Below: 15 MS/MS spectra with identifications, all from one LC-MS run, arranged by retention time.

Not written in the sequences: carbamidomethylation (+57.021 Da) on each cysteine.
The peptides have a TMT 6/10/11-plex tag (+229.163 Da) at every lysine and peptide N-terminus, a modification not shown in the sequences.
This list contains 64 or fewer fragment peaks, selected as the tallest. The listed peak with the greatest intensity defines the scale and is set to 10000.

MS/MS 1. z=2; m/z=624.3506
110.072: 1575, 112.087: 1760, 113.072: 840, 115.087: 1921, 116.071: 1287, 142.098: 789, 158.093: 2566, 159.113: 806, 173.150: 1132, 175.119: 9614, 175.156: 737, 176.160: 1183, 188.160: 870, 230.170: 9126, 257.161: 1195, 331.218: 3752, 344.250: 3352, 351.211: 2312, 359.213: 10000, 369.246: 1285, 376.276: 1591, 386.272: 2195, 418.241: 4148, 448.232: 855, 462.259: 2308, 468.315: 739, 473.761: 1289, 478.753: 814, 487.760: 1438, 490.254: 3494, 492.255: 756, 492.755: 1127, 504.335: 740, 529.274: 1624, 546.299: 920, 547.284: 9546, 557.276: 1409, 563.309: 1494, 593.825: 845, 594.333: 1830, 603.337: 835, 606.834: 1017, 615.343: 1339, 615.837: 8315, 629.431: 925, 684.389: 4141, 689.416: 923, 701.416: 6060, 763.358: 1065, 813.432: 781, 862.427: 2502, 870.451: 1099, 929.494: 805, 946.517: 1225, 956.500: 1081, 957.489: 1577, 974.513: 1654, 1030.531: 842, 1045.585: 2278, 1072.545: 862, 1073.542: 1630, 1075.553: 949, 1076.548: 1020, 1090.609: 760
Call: RVTDEGSVR 99%
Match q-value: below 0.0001
Source protein: Synaptopodin 2-like protein (Synpo2l, Q8BWB1)
Organism: Mus musculus
Ion assignments: R-NH3 immonium = 112.087; y1-NH3 = 158.093; y1 = 175.119; intact tag = 230.170; y2-NH3 = 257.161; b4^2 = 351.211; b1 = 386.272; y4 = 418.241; b2-NH3 = 468.315; b7-H2O^2 = 478.753; b7^2 = 487.760; y5-H2O = 529.274; y5 = 547.284; precursor-H2O^2 = 615.343; precursor-NH3^2 = 615.837; b4-NH3 = 684.389; b4 = 701.416; y7 = 763.358; b5-NH3 = 813.432; y8 = 862.427; b6-NH3 = 870.451; a7 = 946.517; b7-H2O = 956.500; b7-NH3 = 957.489; b7 = 974.513

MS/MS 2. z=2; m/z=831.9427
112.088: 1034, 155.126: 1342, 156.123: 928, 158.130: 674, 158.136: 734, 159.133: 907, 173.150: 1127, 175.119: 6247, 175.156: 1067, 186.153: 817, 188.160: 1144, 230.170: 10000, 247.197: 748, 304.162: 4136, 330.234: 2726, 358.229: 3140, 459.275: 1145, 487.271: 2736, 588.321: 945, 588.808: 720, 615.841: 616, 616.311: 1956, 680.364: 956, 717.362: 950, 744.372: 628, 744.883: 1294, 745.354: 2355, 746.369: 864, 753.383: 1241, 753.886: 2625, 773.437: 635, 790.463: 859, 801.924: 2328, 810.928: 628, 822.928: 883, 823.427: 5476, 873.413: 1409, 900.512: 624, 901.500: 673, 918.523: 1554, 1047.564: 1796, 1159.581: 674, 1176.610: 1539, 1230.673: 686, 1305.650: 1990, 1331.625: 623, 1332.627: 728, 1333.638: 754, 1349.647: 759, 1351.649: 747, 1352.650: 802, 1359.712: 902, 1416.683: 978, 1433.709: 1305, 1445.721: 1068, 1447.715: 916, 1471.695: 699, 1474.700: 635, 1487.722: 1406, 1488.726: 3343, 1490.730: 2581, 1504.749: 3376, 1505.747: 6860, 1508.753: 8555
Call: QEEEQKEER 99%
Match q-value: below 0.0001
Source protein: Myomesin-3 (Myom3, A2ABU4)
Organism: Mus musculus
Ion assignments: R-NH3 immonium = 112.088; y1 = 175.119; intact tag = 230.170; y2 = 304.162; a1 = 330.234; b1 = 358.229; a2 = 459.275; b2 = 487.271; a3 = 588.321; y7^2 = 588.808; b6^2 = 615.841; b3 = 616.311; b7^2 = 680.364; a4 = 717.362; b8^2 = 744.883; b4 = 745.354; y4-NH3 = 773.437; y4 = 790.463; precursor-H2O^2 = 822.928; precursor-NH3^2 = 823.427; b5 = 873.413; y5-H2O = 900.512; y5-NH3 = 901.500; y5 = 918.523; y6 = 1047.564; y7-NH3 = 1159.581; y7 = 1176.610; b6 = 1230.673; y8 = 1305.650; b7 = 1359.712

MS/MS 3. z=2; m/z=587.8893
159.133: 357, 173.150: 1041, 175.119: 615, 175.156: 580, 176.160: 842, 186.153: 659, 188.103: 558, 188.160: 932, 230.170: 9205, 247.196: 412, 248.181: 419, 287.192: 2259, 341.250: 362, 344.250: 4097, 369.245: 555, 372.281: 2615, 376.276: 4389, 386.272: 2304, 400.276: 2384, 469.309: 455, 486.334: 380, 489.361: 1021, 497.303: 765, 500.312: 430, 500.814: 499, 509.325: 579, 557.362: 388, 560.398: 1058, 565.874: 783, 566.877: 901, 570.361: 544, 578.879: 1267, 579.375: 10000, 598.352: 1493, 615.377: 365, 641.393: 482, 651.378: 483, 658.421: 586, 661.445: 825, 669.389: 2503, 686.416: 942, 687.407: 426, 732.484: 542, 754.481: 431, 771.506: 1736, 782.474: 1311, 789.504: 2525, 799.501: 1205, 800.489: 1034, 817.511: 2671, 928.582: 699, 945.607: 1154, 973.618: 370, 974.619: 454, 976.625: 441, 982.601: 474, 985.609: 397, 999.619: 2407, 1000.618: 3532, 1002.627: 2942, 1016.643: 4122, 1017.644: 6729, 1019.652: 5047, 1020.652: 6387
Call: RGATAIK 98%
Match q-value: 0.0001
Ion assignments: intact tag = 230.170; y1 = 376.276; b1 = 386.272; a3 = 486.334; y2 = 489.361; b3-NH3 = 497.303; y3 = 560.398; precursor-H2O^2 = 578.879; precursor-NH3^2 = 579.375; b4-NH3 = 598.352; b4 = 615.377; a5 = 658.421; y4 = 661.445; b5-NH3 = 669.389; b5 = 686.416; y5 = 732.484; a6 = 771.506; b6-NH3 = 782.474; y6 = 789.504; b6 = 799.501

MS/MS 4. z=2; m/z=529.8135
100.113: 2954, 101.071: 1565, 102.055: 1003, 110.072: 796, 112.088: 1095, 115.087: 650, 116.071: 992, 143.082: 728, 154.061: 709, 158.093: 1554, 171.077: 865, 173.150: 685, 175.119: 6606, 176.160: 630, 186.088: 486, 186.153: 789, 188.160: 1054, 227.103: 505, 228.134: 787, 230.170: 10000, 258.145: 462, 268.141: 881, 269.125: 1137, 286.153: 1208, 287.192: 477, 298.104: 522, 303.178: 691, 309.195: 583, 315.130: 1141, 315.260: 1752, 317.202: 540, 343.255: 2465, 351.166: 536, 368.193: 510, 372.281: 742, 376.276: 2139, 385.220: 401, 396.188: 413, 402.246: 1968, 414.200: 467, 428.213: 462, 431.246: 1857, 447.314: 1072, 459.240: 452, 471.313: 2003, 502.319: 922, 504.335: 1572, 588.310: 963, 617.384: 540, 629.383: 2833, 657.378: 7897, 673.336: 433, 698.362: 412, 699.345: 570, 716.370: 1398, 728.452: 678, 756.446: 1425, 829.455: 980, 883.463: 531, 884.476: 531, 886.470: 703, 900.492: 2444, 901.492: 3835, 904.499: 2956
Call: LQGEVQR 90%
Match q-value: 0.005
Source protein: Vesicle-associated membrane protein-associated protein B (Vapb, Q9QY76)
Organism: Mus musculus
Ion assignments: Q immonium = 101.071; E immonium = 102.055; R-NH3 immonium = 112.088; y1-NH3 = 158.093; y1 = 175.119; intact tag = 230.170; y2-NH3 = 286.153; y2 = 303.178; int. QGE = 315.130; a1 = 315.260; b1 = 343.255; y3-NH3 = 385.220; y3 = 402.246; int. QGEV = 414.200; b2 = 471.313; y5 = 588.310; a4 = 629.383; b4 = 657.378; y6-H2O = 698.362; y6-NH3 = 699.345; y6 = 716.370; a5 = 728.452; b5 = 756.446

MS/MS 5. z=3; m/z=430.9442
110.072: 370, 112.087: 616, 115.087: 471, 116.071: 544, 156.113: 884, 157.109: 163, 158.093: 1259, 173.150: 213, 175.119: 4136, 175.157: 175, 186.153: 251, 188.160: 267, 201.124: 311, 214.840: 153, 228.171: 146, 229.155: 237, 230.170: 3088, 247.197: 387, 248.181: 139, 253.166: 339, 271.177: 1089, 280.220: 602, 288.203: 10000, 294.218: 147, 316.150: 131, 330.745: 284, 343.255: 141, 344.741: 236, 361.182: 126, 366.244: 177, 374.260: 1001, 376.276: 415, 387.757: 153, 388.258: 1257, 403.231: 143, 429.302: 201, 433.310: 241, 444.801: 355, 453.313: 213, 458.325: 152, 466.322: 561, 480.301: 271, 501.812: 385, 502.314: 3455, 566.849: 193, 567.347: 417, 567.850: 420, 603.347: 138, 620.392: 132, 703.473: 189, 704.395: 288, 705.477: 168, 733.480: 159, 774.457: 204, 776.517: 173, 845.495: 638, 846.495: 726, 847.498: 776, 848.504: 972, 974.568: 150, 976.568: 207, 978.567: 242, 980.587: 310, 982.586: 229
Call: KTSLDLR 99%
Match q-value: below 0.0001
Source protein: Ankyrin repeat domain-containing protein 2 (Ankrd2, Q9WV06)
Organism: Mus musculus
Ion assignments: R-NH3 immonium = 112.087; y1-H2O = 157.109; y1-NH3 = 158.093; y1 = 175.119; int. SL = 201.124; intact tag = 230.170; y2-NH3 = 271.177; y2 = 288.203; b1^2 = 294.218; int. SLD = 316.150; b2^2 = 344.741; b3^2 = 388.258; y3 = 403.231; b4^2 = 444.801; b5^2 = 502.314; y5 = 603.347; y6 = 704.395

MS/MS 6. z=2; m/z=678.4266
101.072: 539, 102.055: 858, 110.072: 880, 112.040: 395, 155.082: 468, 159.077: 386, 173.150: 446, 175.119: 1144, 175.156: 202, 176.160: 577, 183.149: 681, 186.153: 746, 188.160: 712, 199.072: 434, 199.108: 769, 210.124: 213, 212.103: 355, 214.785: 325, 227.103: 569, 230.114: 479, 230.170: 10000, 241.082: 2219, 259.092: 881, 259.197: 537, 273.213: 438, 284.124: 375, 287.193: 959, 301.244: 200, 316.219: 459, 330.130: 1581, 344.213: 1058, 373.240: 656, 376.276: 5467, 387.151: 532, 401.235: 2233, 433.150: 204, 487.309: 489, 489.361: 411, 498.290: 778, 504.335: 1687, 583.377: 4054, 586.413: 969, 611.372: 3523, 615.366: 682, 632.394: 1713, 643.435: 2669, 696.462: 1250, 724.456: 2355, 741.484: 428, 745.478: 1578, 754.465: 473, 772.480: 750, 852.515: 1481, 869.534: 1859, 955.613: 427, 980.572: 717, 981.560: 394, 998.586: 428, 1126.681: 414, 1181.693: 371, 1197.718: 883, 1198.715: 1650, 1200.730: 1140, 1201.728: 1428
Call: GGGPILQQK 99%
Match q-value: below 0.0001
Source protein: Protein phosphatase 1 regulatory subunit 3A (Ppp1r3a, Q99MR9)
Organism: Mus musculus
Ion assignments: Q immonium = 101.072; int. GGP = 212.103; intact tag = 230.170; a1 = 259.197; b1 = 287.193; a2 = 316.219; b2 = 344.213; y4^2 = 373.240; y1 = 376.276; b3 = 401.235; y2-NH3 = 487.309; b4 = 498.290; y2 = 504.335; a5 = 583.377; b5 = 611.372; y3-NH3 = 615.366; y3 = 632.394; a6 = 696.462; b6 = 724.456; y4 = 745.478; b7 = 852.515; y6 = 955.613; b8 = 980.572

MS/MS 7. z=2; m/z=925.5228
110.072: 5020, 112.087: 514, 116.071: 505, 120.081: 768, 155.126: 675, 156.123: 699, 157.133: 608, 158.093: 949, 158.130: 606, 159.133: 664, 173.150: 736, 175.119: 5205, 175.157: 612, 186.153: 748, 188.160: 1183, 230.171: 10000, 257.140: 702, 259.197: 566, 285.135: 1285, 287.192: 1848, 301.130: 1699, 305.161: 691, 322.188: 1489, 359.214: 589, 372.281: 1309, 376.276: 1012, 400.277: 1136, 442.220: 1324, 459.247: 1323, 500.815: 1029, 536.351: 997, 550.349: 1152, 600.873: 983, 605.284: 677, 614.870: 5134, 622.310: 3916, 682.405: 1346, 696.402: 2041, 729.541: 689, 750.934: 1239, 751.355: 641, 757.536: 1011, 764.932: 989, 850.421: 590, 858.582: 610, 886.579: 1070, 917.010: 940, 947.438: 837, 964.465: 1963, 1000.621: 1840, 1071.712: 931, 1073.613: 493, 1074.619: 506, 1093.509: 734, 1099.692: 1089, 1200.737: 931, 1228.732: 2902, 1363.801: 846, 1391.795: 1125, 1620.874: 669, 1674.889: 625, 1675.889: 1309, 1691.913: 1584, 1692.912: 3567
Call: GLKENVEYHFR 99%
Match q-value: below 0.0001
Source protein: Titin (Ttn, A2ASS6)
Organism: Mus musculus
Ion assignments: H immonium = 110.072; R-NH3 immonium = 112.087; F immonium = 120.081; y1-NH3 = 158.093; y1 = 175.119; intact tag = 230.171; int. HF-CO = 257.140; a1 = 259.197; int. HF = 285.135; b1 = 287.192; int. YH = 301.130; y2-NH3 = 305.161; y2 = 322.188; a2 = 372.281; b2 = 400.277; y3-NH3 = 442.220; y3 = 459.247; b5^2 = 500.815; b6^2 = 550.349; y4-NH3 = 605.284; b7^2 = 614.870; y4 = 622.310; b8^2 = 696.402; a3 = 729.541; y5 = 751.355; b3 = 757.536; b9^2 = 764.932; y6 = 850.421; a4 = 858.582; b4 = 886.579; precursor-NH3^2 = 917.010; y7-NH3 = 947.438; y7 = 964.465; b5 = 1000.621; y8 = 1093.509; b6 = 1099.692; a7 = 1200.737; b7 = 1228.732; a8 = 1363.801; b8 = 1391.795

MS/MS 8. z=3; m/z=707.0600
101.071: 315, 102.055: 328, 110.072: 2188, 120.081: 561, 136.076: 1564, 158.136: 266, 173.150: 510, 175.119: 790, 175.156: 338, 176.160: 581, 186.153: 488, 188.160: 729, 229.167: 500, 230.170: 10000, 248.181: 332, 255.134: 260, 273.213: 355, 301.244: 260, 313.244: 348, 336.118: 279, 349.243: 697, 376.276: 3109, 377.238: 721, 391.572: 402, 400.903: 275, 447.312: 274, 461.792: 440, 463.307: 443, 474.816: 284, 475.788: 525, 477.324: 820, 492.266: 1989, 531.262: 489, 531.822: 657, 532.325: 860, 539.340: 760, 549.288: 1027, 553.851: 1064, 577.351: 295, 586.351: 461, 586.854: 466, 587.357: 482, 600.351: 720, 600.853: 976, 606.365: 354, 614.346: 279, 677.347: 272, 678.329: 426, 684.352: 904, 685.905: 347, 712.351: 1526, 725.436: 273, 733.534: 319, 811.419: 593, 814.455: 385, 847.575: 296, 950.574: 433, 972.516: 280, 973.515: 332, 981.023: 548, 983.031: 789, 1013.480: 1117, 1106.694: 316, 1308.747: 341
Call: FDGYVSDSATNKK 99%
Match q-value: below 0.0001
Source protein: Long-chain fatty acid transport protein 1 (Slc27a1, Q60714)
Organism: Mus musculus
Ion assignments: F immonium = 120.081; Y immonium = 136.076; intact tag = 230.170; int. DGY = 336.118; a1 = 349.243; y1 = 376.276; b1 = 377.238; y4^2 = 474.816; b2 = 492.266; b3 = 549.288; y6^2 = 553.851; a4 = 684.352; b4 = 712.351; y2 = 733.534; b5 = 811.419; y11^2 = 814.455; y3 = 847.575; b7 = 1013.480; y6 = 1106.694; y8 = 1308.747

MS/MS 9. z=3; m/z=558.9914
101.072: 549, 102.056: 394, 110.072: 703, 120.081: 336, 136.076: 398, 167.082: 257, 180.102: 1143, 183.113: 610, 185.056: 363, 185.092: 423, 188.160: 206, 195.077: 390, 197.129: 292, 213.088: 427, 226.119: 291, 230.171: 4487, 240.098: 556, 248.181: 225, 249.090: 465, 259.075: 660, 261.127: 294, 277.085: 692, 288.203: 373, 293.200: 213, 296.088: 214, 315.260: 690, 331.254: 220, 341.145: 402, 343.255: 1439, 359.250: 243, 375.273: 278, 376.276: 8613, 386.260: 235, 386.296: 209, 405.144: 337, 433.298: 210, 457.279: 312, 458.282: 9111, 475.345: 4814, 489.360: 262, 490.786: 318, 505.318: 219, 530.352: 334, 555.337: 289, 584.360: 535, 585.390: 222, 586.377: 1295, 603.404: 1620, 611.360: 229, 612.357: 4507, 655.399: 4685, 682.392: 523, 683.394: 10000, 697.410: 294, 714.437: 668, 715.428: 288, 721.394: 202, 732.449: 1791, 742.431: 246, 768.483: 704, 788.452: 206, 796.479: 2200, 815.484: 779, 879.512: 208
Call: LDPGAIM[Oxidation]EQVK 99%
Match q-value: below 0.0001
Source protein: Mitochondrial import inner membrane translocase subunit Tim13 (Timm13, P62075)
Organism: Mus musculus
Ion assignments: Q immonium = 101.072; E immonium = 102.056; int. DP-CO = 185.092; int. DP = 213.088; int. PGA = 226.119; intact tag = 230.171; int. M[Oxidation]E-CO = 249.090; int. M[Oxidation]E-H2O = 259.075; int. IM[Oxidation] = 261.127; int. M[Oxidation]E = 277.085; a1 = 315.260; int. DPGA = 341.145; b1 = 343.255; y1-NH3 = 359.250; y1 = 376.276; int. M[Oxidation]EQ = 405.144; b2 = 458.282; y2 = 475.345; b3 = 555.337; a4 = 584.360; y3-H2O = 585.390; y3-NH3 = 586.377; y3 = 603.404; b4 = 612.357; a5 = 655.399; b5 = 683.394; y4-H2O = 714.437; y4 = 732.449; a6 = 768.483; b6 = 796.479; y5-CH4SO = 815.484; b7-CH4SO = 879.512

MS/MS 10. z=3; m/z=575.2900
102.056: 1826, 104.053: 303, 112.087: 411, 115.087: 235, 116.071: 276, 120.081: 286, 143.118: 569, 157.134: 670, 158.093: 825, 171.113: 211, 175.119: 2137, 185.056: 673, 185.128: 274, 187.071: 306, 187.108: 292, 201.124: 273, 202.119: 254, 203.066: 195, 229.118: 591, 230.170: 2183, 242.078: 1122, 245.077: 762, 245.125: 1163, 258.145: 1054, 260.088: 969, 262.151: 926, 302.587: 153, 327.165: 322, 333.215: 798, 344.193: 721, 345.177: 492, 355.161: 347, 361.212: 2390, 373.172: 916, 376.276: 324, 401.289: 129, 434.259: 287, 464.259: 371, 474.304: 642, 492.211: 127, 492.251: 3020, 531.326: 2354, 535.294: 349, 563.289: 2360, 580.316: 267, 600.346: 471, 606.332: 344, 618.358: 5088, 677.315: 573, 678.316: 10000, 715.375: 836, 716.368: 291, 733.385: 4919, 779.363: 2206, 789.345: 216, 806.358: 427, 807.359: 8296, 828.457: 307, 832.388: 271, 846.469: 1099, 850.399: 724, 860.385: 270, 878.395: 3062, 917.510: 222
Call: MMADEALDSGLVSR 99%
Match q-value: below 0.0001
Source protein: Delta(3,5)-Delta(2,4)-dienoyl-CoA isomerase, mitochondrial (Ech1, O35459)
Organism: Mus musculus
Ion assignments: E immonium = 102.056; M immonium = 104.053; R-NH3 immonium = 112.087; int. GL-CO = 143.118; int. AL-CO = 157.134; y1-NH3 = 158.093; int. GL = 171.113; y1 = 175.119; int. DS-H2O = 185.056; int. AL = 185.128; int. AD = 187.071; int. VS = 187.108; int. LD-CO = 201.124; int. DS = 203.066; int. LD = 229.118; intact tag = 230.170; int. DSG-H2O = 242.078; int. DE = 245.077; y2-NH3 = 245.125; int. SGL = 258.145; int. DSG = 260.088; y2 = 262.151; a1 = 333.215; y3-NH3 = 344.193; b1 = 361.212; int. LDSG = 373.172; a2 = 464.259; y4 = 474.304; b2 = 492.251; y5 = 531.326; a3 = 535.294; b3 = 563.289; y6-H2O = 600.346; y6 = 618.358; b4 = 678.316; y7-H2O = 715.375; y7 = 733.385; a5 = 779.363; b5-H2O = 789.345; b5 = 807.359; y8-H2O = 828.457; y8 = 846.469; a6 = 850.399; b6-H2O = 860.385; b6 = 878.395; y9 = 917.510

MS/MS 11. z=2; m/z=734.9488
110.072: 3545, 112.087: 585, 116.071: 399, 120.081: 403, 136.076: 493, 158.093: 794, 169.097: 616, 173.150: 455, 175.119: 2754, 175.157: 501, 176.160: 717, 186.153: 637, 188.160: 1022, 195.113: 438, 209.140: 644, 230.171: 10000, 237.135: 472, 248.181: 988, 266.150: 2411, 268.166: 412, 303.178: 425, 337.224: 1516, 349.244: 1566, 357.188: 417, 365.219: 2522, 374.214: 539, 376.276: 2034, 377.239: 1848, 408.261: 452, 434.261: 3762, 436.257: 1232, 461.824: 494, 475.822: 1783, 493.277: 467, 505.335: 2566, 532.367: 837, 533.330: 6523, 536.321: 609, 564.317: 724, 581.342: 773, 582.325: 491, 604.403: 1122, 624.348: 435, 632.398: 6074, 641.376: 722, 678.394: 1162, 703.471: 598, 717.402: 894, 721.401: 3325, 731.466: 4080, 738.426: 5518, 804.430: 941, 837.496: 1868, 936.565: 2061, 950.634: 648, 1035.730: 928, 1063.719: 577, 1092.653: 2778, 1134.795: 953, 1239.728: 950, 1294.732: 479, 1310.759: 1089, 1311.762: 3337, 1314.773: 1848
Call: FGVVVPPAVAGAR 99%
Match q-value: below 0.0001
Source protein: Laforin (Epm2a, Q9WUA5)
Organism: Mus musculus
Ion assignments: R-NH3 immonium = 112.087; F immonium = 120.081; y1-NH3 = 158.093; int. PA = 169.097; y1 = 175.119; int. PP = 195.113; intact tag = 230.171; int. PPA = 266.150; int. PAV = 268.166; y3 = 303.178; a1 = 349.244; y4-NH3 = 357.188; int. VPPA = 365.219; y4 = 374.214; b1 = 377.239; b2 = 434.261; int. PPAVA = 436.257; int. PPAVAG = 493.277; a3 = 505.335; b3 = 533.330; a4 = 604.403; y7-NH3 = 624.348; b4 = 632.398; y7 = 641.376; a5 = 703.471; y8-NH3 = 721.401; b5 = 731.466; y8 = 738.426; y9 = 837.496; y10 = 936.565; y12 = 1092.653

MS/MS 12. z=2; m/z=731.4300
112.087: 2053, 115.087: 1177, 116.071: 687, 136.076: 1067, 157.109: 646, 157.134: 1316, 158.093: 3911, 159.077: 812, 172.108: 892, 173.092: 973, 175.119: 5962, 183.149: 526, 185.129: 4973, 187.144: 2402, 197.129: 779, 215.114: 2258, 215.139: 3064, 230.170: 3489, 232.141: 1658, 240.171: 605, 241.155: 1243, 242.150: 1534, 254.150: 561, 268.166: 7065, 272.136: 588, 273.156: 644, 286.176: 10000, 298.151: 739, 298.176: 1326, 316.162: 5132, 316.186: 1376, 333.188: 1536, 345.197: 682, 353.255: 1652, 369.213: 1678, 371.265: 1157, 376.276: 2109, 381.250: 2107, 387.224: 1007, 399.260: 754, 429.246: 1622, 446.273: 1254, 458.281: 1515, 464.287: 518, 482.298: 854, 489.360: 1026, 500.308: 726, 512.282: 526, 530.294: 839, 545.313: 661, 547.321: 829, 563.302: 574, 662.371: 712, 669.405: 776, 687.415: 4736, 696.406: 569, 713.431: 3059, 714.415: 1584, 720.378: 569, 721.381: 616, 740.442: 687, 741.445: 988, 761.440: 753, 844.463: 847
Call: LDSLADELK 90%
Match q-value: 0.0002
Source protein: Sacsin (Sacs, Q9JLC8)
Organism: Mus musculus
Ion assignments: intact tag = 230.170; y1 = 376.276; b2 = 458.281; y2 = 489.360; b3 = 545.313; b6 = 844.463

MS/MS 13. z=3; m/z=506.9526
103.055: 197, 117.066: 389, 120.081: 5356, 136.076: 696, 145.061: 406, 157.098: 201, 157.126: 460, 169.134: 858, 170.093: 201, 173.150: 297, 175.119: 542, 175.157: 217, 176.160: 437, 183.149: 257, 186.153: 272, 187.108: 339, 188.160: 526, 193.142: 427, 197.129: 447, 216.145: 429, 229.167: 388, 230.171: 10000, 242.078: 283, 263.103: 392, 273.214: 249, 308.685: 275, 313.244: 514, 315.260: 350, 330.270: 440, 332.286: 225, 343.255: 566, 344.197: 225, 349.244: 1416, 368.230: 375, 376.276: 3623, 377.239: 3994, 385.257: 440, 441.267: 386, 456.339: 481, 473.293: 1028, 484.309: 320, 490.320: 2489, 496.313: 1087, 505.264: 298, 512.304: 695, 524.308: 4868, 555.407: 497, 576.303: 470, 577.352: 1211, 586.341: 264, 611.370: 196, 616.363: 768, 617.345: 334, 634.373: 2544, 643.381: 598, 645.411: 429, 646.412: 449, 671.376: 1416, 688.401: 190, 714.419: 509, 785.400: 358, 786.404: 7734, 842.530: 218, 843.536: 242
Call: FFFDVGSNK 99%
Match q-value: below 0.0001
Source protein: Transcriptional activator protein Pur-alpha (Pura, P42669)
Organism: Mus musculus
Ion assignments: int. GS-CO = 117.066; F immonium = 120.081; int. GS = 145.061; int. VG = 157.098; intact tag = 230.171; int. FD = 263.103; y4-H2O^2 = 308.685; a1 = 349.244; y1 = 376.276; b1 = 377.239; y2-NH3 = 473.293; y2 = 490.320; a2 = 496.313; b2 = 524.308; y3 = 577.352; y4-H2O = 616.363; y4-NH3 = 617.345; y4 = 634.373; a3 = 643.381; b3 = 671.376; b4 = 786.404

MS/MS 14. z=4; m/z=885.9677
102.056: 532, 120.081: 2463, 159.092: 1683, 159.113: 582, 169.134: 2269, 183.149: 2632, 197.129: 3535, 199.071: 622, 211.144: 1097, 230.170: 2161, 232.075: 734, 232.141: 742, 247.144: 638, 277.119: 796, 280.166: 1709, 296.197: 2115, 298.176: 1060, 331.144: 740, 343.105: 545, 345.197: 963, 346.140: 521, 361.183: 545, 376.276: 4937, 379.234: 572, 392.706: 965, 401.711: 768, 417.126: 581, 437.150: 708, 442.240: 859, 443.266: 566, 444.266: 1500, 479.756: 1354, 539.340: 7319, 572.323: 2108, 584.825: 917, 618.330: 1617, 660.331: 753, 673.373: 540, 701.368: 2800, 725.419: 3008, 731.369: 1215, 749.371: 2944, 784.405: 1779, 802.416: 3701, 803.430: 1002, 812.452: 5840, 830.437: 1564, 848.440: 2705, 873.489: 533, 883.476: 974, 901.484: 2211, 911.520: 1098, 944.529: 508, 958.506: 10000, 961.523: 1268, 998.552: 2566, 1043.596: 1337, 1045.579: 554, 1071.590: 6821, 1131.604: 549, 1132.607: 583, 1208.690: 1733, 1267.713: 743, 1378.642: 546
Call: DVQETVGLPVVFECAVSGSEPISVSWYK 99%
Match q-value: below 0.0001
Source protein: Titin (Ttn, A2ASS6)
Organism: Mus musculus
Ion assignments: E immonium = 102.056; F immonium = 120.081; W immonium = 159.092; int. PV-CO = 169.134; int. LP-CO = 183.149; int. PV = 197.129; int. LP = 211.144; intact tag = 230.170; int. CA = 232.075; int. VF = 247.144; int. FE = 277.119; int. PIS-H2O = 280.166; int. PVV = 296.197; int. PIS = 298.176; int. CAV = 331.144; b1 = 345.197; y1 = 376.276; int. FEC = 437.150; int. PVVF = 443.266; b2 = 444.266; y2 = 539.340; b3 = 572.323; a4 = 673.373; b4 = 701.368; y3 = 725.419; b5-H2O = 784.405; b5 = 802.416; y4 = 812.452; a6 = 873.489; b6-H2O = 883.476; b6 = 901.484; y5 = 911.520; b7 = 958.506; y6 = 998.552; a8 = 1043.596; b8 = 1071.590; y8 = 1208.690; b10 = 1267.713
Probable second peptide in the scan: TASEMVLADDNFSTIVAAVEEGR/3 at m/z 885.45, with y2 = 232.141; y3 = 361.183; b4 = 618.330; y6 = 660.331; y7 = 731.369; b5 = 749.371; y8 = 830.437; b6 = 848.440; b7 = 961.523; y11 = 1131.604

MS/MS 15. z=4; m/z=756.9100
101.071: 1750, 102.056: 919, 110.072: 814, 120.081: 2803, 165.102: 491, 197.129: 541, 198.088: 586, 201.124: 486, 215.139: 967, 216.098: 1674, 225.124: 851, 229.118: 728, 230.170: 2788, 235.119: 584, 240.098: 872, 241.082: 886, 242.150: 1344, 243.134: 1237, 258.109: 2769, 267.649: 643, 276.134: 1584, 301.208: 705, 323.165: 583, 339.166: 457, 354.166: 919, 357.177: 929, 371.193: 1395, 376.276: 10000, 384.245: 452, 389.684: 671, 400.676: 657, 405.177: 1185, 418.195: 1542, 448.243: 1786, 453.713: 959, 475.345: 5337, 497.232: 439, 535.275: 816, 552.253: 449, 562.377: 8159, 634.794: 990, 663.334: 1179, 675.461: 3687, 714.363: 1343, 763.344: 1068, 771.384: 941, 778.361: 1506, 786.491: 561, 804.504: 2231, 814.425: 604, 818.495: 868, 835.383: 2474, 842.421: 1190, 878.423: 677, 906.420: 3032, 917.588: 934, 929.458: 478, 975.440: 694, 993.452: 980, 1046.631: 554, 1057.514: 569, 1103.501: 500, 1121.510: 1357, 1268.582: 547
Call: AM[Oxidation]SQDGASQFQEVILQELELSVK 99%
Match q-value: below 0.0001
Source protein: UTP--glucose-1-phosphate uridylyltransferase (Ugp2, Q91ZJ5)
Organism: Mus musculus
Ion assignments: Q immonium = 101.071; E immonium = 102.056; F immonium = 120.081; int. SQ-H2O = 198.088; int. LS = 201.124; int. EL-CO = 215.139; int. SQ = 216.098; int. EL-H2O = 225.124; int. EV = 229.118; intact tag = 230.170; int. QE-H2O = 240.098; int. LQ = 242.150; int. EL = 243.134; int. QE = 258.109; int. QF = 276.134; b1 = 301.208; int. QEV-H2O = 339.166; int. QEV = 357.177; int. LQE = 371.193; y1 = 376.276; b2-CH4SO = 384.245; int. FQE = 405.177; b2 = 448.243; y2 = 475.345; b3 = 535.275; y3 = 562.377; b4 = 663.334; y4 = 675.461; b5-CH4SO = 714.363; b6-CH4SO = 771.384; b5 = 778.361; y5-H2O = 786.491; y5 = 804.504; b6 = 835.383; b7-CH4SO = 842.421; a7 = 878.423; b7 = 906.420; y6 = 917.588; b8-CH4SO = 929.458; b8-H2O = 975.440; b8 = 993.452; y7 = 1046.631; b9-CH4SO = 1057.514; b9-H2O = 1103.501; b9 = 1121.510; b10 = 1268.582

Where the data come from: Source species: Mus musculus. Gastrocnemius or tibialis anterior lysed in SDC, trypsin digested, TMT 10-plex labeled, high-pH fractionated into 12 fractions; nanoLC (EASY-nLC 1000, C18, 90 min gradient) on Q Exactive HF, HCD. Experimental condition: material: skeletal muscle. Digestion was done with trypsin. The mass spectrometer was Q Exactive HF.